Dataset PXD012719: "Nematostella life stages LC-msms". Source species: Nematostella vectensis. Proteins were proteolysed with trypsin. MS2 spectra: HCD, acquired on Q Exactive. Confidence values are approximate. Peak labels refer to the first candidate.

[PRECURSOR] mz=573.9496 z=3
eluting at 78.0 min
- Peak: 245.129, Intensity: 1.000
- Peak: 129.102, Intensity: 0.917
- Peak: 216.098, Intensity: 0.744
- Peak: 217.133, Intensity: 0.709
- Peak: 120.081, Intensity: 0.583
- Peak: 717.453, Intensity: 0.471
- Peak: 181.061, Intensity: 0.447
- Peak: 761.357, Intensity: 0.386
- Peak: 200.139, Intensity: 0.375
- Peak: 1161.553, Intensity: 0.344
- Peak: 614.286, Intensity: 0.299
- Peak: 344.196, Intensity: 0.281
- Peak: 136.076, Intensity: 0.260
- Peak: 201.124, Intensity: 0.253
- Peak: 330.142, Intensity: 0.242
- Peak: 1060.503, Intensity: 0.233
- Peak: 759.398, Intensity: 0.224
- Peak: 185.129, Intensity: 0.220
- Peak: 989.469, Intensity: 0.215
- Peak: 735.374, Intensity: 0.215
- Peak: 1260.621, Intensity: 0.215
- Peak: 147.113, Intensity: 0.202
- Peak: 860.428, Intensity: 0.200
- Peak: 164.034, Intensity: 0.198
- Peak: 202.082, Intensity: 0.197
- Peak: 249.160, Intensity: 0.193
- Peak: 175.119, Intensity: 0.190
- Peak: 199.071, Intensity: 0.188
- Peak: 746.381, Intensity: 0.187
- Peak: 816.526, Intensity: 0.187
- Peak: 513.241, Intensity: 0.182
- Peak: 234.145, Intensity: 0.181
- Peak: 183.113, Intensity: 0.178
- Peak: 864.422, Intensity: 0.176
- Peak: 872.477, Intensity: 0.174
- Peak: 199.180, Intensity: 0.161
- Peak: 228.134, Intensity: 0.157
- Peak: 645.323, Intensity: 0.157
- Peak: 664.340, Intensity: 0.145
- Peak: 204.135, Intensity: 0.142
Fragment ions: 120.08 [imm F]; 129.10 [y1-H2O]; 147.11 [y1]; 199.07 [b2-NH3]; 204.14 [y2]; 216.10 [b2]; 344.20 [internal-PFV]; 513.24 [y5]; 614.29 [y6]; 645.32 [internal-PFVTAE]; 761.36 [y7]; 989.47 [y9]; 1060.50 [y10]; 1161.55 [y11]; 1260.62 [y12]
Interpretation: SQPFVTAEVFTGHDGK - near certain
Mods: none; Precursor error: +0.3 ppm; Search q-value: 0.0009; Protein: ATP synthase subunit beta (NEMVEDRAFT_v1g230667, A7SPP0); Location: 353-368; Precursor neutral mass: 1718.827 Da